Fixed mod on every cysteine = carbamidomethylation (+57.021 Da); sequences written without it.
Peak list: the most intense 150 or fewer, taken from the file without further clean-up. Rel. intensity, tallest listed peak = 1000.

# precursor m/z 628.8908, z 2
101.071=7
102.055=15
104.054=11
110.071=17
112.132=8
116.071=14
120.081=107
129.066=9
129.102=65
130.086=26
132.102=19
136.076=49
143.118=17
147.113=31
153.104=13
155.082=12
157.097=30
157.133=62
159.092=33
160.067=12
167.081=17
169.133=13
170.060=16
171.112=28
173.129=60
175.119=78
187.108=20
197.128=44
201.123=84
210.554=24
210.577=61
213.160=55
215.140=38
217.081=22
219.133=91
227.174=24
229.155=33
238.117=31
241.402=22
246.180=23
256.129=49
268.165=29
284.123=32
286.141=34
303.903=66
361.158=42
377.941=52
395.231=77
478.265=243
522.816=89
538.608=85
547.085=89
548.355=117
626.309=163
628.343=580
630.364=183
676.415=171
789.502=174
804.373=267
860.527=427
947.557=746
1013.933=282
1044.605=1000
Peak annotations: 1044.61 -> y9 | 947.56 -> y8 | 860.53 -> y7 | 789.50 -> y6 | 676.42 -> y5 | 548.36 -> y4 | 120.08 -> immonium F | 522.82 -> y9(2+) | 175.12 -> y1 | 213.16 -> b2 | 256.13 -> PSA internal | 238.12 -> PSA-H2O internal | 101.07 -> immonium Q
Peptide call: VLPSALQIFLR
Chance of being right: 99%
Modifications: none
Formula: C60H101N15O14
Monoisotopic mass: 1255.7652 Da
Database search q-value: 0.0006
From protein: Uncharacterized protein (PPAR00522_LOCUS21468, A0A7S0YQI0)
Protein positions: 34-44
Order not fixed by the main ion series: V1-L2, I8-L10

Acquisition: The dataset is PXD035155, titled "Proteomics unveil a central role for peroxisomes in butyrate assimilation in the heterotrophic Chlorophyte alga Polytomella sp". The sample was sourced from Polytomella sp. SAG 198.80. Experimental condition: strain: SAG 198.80; material: cells; medium: HBP medium with butyrate (1 gC/L); time: exponential growth phase. The enzyme used for digestion was trypsin. Instrument of acquisition: Q Exactive HF.